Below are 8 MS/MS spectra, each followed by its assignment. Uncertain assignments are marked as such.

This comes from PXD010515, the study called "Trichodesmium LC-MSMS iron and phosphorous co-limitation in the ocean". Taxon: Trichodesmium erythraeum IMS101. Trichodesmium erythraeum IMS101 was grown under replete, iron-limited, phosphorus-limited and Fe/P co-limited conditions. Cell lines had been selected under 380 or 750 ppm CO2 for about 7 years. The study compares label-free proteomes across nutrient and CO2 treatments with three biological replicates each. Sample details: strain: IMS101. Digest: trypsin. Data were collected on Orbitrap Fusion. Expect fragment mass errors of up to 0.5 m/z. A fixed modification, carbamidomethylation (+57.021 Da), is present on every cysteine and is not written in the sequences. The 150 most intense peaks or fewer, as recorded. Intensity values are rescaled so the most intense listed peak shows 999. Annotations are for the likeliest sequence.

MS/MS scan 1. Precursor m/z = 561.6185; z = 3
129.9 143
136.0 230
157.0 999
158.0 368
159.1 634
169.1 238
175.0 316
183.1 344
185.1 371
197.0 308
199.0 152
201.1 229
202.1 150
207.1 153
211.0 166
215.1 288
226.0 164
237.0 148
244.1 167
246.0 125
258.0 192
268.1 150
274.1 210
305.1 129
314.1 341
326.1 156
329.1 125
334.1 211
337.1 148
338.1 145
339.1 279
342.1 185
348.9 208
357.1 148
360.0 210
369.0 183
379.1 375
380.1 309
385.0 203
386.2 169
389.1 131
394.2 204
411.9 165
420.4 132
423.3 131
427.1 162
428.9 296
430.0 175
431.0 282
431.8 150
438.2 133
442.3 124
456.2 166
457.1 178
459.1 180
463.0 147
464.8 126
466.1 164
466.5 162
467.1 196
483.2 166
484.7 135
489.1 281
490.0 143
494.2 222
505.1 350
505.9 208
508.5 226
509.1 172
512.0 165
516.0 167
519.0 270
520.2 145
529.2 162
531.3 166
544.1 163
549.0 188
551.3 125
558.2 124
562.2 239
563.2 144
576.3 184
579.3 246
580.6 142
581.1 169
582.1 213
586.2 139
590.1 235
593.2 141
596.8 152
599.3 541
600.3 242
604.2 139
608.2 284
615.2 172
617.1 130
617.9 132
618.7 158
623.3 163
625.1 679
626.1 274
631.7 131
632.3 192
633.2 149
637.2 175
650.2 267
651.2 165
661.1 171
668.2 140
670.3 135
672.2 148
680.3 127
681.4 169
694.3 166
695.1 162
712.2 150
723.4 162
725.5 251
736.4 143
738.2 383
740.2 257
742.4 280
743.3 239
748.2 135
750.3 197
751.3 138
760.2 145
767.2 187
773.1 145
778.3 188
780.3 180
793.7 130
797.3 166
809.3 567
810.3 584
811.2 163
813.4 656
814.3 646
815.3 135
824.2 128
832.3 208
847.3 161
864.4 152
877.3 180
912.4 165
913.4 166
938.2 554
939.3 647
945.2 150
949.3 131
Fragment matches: nothing assigned
Best candidate: no confident match
Neutral mass: 1681.834 Da

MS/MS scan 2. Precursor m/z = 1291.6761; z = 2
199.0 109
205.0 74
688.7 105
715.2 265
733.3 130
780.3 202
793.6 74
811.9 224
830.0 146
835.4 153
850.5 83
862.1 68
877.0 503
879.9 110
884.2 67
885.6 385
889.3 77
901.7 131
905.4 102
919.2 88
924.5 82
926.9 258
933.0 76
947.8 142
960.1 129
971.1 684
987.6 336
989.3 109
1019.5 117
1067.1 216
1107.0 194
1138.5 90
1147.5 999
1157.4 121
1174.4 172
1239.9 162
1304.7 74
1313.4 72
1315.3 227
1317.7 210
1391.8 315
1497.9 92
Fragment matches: nothing assigned
Best candidate: unknown
Neutral mass: 2581.338 Da

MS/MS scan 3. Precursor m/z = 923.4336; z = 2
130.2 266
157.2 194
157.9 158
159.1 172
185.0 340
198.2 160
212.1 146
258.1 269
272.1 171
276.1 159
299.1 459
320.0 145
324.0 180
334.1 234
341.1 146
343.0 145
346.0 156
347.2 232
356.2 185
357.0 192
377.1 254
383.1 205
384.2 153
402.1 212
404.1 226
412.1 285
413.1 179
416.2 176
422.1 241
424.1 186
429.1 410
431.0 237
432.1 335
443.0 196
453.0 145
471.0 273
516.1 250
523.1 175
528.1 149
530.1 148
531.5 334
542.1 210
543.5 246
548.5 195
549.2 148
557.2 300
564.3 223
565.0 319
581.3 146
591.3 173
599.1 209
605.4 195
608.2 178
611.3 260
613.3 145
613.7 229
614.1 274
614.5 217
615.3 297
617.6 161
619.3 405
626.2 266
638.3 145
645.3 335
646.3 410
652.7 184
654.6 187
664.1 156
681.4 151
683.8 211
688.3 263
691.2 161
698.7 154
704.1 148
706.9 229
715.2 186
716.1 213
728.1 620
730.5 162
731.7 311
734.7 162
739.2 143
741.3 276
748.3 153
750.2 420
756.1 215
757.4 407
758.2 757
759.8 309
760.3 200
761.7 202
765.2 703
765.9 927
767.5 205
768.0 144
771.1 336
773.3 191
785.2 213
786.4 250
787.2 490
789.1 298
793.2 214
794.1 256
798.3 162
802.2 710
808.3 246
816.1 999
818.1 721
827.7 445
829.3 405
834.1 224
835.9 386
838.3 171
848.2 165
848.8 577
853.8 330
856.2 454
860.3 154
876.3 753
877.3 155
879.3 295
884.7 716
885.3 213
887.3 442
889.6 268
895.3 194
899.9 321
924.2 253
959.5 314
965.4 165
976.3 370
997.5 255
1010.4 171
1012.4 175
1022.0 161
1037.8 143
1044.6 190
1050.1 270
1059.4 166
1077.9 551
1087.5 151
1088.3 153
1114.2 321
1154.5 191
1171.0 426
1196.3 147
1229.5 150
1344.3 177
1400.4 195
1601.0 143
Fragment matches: nothing assigned
Best candidate: no reliable match
Neutral mass: 1844.853 Da

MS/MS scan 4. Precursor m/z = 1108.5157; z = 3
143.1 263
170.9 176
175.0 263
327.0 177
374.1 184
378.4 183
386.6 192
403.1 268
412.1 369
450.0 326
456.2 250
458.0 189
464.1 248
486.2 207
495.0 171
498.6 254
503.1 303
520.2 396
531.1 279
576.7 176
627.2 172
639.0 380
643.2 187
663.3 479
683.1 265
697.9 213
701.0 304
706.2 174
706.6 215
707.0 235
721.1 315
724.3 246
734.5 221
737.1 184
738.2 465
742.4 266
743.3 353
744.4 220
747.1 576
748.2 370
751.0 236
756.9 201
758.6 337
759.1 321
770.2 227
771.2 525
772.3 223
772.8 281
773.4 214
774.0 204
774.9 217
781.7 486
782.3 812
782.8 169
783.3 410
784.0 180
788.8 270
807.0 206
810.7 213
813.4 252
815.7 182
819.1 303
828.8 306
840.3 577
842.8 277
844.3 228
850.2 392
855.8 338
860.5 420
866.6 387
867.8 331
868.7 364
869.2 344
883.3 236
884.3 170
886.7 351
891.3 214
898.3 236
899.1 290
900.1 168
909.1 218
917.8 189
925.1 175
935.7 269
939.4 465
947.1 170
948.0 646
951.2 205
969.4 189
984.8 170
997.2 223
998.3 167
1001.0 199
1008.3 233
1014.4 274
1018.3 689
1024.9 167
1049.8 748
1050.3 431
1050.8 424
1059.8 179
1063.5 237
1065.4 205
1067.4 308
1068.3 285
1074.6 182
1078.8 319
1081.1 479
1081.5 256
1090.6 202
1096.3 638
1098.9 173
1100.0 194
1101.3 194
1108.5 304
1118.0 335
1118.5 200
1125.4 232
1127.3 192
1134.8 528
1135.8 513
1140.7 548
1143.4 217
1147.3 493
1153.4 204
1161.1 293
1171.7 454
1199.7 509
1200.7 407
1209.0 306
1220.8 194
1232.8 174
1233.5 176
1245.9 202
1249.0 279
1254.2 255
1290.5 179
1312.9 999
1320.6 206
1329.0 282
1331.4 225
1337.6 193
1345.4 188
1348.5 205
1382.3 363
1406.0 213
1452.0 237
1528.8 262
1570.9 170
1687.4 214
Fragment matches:
939.4	y16^2
1050.3	b21^2
175.0	y1
891.3	b8
Best candidate: EFIDIGDTGIASINAAGLNRADNYM(+15.99)YAM(+15.99)ER
P(correct): 50%
Neutral mass: 3322.525 Da

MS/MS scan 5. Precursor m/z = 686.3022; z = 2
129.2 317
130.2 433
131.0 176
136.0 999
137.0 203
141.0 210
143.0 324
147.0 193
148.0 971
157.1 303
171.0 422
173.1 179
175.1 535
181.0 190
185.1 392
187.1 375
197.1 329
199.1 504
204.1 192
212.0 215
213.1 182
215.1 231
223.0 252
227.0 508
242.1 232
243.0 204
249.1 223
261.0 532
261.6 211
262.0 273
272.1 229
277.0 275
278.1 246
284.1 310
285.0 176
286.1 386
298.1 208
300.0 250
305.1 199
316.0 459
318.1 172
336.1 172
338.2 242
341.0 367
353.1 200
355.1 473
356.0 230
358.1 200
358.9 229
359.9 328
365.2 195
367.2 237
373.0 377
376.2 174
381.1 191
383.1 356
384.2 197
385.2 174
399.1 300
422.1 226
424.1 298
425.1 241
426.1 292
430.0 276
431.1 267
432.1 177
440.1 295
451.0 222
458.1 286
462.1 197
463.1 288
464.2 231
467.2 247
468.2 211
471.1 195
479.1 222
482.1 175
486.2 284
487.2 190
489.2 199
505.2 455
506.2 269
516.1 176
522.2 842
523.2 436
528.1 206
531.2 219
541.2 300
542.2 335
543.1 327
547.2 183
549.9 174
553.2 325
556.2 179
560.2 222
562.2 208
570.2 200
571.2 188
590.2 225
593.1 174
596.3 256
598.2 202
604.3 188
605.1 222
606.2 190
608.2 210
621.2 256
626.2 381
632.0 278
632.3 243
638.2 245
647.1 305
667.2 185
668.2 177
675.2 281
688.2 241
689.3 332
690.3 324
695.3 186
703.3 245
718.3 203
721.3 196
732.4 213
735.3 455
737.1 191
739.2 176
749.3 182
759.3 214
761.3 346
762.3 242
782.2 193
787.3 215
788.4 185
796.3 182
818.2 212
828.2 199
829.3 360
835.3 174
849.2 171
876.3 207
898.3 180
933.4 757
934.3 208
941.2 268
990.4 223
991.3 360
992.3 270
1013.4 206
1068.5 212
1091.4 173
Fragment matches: nothing assigned
Best candidate: not identified
Neutral mass: 1370.590 Da

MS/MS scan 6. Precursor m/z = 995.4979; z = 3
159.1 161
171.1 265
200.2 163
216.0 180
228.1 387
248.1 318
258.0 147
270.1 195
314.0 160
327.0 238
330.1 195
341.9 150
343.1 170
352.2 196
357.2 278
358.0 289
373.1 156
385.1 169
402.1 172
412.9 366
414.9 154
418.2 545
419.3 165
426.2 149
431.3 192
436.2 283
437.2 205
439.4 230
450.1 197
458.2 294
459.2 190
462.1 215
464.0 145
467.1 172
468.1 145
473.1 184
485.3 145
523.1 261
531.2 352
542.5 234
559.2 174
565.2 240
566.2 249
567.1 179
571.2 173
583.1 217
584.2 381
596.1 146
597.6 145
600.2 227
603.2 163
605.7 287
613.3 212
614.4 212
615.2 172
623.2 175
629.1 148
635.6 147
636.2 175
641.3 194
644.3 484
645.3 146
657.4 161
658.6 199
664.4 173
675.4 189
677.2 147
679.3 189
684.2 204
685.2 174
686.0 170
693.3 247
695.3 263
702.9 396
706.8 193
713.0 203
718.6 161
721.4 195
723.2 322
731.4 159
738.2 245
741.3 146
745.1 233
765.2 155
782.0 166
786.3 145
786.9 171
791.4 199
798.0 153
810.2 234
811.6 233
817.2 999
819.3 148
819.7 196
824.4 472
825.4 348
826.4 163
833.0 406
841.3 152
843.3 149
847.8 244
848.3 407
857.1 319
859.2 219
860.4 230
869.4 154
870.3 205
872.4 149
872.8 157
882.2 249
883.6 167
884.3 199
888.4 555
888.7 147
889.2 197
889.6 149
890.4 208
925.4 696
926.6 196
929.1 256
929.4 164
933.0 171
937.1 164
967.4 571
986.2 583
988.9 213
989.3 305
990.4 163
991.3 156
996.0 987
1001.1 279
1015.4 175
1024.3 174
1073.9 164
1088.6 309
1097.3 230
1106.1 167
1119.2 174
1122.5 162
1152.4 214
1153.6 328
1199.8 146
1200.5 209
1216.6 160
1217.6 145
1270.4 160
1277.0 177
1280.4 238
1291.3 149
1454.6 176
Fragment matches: nothing assigned
Best candidate: unassigned
Neutral mass: 2983.472 Da

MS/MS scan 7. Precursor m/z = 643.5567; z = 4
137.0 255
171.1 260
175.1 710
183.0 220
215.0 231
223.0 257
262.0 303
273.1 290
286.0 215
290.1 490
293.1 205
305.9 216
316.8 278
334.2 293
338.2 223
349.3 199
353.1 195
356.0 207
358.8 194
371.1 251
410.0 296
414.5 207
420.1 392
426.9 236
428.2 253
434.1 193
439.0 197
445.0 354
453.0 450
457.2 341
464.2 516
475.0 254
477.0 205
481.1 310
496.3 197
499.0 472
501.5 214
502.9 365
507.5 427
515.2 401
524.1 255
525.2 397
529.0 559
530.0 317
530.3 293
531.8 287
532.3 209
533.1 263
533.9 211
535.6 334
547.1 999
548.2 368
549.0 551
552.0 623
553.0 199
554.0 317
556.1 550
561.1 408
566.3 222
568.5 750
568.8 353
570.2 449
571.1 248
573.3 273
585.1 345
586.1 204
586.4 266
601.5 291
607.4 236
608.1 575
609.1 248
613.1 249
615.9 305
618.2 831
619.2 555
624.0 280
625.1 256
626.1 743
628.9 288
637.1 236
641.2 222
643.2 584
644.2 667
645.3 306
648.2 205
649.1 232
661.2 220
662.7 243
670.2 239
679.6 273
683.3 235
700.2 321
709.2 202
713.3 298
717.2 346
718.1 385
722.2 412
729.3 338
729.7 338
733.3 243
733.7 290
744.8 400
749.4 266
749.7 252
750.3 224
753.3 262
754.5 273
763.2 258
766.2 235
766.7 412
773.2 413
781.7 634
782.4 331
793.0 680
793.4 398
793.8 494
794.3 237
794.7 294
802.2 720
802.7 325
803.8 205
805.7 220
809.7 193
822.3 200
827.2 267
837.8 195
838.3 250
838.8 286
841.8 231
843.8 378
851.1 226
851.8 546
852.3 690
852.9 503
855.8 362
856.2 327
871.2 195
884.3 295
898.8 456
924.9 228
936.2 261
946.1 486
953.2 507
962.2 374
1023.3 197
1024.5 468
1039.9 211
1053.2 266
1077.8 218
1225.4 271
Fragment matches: nothing assigned
Best candidate: no reliable match
Neutral mass: 2570.198 Da

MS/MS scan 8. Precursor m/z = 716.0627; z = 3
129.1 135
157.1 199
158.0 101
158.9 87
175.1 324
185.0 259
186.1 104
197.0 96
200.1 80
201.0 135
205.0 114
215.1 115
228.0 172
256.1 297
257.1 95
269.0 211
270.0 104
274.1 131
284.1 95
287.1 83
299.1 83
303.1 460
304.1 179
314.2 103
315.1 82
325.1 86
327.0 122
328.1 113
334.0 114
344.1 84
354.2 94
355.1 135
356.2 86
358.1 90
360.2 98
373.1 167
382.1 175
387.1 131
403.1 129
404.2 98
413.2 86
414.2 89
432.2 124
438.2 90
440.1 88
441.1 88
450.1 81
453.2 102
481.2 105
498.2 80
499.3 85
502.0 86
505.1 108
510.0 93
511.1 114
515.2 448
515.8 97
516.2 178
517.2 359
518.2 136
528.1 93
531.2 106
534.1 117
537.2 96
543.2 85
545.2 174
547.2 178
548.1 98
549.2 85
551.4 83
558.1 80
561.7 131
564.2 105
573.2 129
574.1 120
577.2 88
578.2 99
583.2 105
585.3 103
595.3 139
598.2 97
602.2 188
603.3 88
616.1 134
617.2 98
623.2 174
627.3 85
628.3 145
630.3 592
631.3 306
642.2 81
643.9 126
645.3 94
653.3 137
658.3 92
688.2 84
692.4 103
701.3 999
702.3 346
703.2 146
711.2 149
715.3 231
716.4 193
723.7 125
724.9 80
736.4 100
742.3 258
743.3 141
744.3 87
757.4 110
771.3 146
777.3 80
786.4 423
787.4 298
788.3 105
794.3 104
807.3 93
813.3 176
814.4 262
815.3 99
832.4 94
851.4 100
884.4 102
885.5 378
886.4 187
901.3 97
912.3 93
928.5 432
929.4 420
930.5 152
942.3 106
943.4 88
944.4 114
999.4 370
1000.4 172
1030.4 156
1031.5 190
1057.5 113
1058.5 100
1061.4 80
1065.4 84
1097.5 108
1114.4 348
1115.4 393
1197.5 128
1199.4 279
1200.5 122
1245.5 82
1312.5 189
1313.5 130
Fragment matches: nothing assigned
Best candidate: no reliable match
Neutral mass: 2145.166 Da